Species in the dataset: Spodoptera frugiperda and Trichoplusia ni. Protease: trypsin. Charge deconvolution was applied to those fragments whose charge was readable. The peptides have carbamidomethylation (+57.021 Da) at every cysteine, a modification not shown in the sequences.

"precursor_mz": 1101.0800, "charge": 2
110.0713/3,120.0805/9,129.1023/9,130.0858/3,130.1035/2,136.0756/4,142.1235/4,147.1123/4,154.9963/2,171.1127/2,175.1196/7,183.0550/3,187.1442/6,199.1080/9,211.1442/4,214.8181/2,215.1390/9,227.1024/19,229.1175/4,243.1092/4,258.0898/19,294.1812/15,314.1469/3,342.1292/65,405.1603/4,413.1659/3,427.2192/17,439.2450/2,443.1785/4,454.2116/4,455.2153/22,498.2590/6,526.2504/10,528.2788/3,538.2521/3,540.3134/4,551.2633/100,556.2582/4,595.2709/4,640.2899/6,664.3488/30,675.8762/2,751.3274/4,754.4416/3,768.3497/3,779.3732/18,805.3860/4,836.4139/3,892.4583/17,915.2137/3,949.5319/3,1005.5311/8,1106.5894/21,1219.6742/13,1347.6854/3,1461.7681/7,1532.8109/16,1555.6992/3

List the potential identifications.
ITPEDIANQLTLLDLPCFK
Confidence in the match: almost certain
Not ruled out: none

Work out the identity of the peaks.
imm F (120.08), y1-H2O (129.10), y1-NH3 (130.09), y1 (147.11), internal-TP-CO (171.11), a2 (187.14), internal-TP (199.11), internal-LP (211.14), b2 (215.14), internal-PE (227.10), internal-DI (229.12), internal-NQ (243.11), internal-PC (258.09), y2 (294.18), internal-ANQ (314.15), internal-PED (342.13), internal-PCF (405.16), internal-TPED (443.18), y3 (454.21), internal-PEDI (455.22), internal-PEDIA (526.25), b5-H2O (538.25), y4 (551.26), b5 (556.26), internal-PEDIAN (640.29), y5 (664.35), y6 (779.37), b8-H2O (836.41), y7 (892.46), y8 (1005.53), y9 (1106.59), y10 (1219.67), y12 (1461.77), y13 (1532.81)

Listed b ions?
b2 and b5.

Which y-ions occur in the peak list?
y1, y2, y3, y4, y5, y6, y7, y8, y9, y10, y12 and y13.

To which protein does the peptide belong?
Ras-specific guanine nucleotide-releasing factor RalGPS2 isoform X1 (LOC118270069, A0A9R0EL15, Spodoptera frugiperda), residues 103 to 121 (shared; other genes: 2).

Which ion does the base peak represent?
That peak, m/z 551.2633, is y4: the last 4 residues (PCFK), charge 1+.